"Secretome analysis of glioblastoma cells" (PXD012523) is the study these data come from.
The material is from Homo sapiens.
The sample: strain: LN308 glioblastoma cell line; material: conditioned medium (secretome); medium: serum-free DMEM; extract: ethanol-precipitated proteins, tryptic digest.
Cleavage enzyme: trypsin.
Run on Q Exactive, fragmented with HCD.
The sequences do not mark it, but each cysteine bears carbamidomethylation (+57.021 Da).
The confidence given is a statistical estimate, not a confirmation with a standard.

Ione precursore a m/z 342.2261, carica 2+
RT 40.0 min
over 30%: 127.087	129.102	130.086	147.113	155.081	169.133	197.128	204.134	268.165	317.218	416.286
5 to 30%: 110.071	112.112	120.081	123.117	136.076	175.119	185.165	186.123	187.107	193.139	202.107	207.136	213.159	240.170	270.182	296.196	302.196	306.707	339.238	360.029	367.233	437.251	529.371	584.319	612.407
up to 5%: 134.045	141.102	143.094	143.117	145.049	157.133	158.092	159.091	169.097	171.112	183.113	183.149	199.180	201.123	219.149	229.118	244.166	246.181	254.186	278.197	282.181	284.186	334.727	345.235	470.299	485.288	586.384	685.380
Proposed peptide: unknown
Neutral mass: 682.438 Da